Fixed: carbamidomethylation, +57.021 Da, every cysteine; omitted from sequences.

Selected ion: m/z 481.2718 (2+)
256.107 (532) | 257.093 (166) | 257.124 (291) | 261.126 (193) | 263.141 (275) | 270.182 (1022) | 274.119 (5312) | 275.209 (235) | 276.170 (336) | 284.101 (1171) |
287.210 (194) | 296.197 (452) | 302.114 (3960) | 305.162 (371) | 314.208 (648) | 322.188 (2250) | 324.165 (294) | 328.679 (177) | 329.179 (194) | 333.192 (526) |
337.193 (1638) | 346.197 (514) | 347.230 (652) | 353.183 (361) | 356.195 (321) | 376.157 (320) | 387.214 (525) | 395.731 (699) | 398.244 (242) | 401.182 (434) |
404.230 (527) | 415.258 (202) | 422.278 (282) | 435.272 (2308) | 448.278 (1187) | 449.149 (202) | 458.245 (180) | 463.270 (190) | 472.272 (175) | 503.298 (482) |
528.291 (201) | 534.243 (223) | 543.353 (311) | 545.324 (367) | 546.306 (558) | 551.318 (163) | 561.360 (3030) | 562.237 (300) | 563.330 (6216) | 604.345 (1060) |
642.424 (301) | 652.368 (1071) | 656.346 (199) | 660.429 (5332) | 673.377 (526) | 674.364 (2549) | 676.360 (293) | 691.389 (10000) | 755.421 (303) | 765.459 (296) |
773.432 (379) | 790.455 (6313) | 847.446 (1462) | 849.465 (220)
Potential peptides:
#1 DWVLTLSK: fairly confident
Calculated monoisotopic mass: 960.5280 Da
Mass error: +1.1 ppm
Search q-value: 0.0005
Organism: Myxococcus xanthus
Stretches of unproven order: D1-W2, L6-K8
Peak annotations:
347.230 → y3
448.278 → y4
561.360 → y5
660.429 → y6
302.114 → b2
401.182 → b3
543.353 → y5-H2O
642.424 → y6-H2O
284.101 → b2-H2O
274.119 → a2
296.197 → int. VLT-H2O
314.208 → int. VLT
415.258 → int. LTLS
Further peaks fit a co-eluting peptide: IM[Oxidation]DWLITEFKK (3+), giving b2 261.126, y2 275.209, b3 376.157, y3 422.278, y4 551.318, b4 562.237, y5 652.368

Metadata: Organism(s): Myxococcus xanthus DK 1622. Digest: trypsin. The instrument in this experiment was Orbitrap Exploris 480; ions were fragmented by HCD.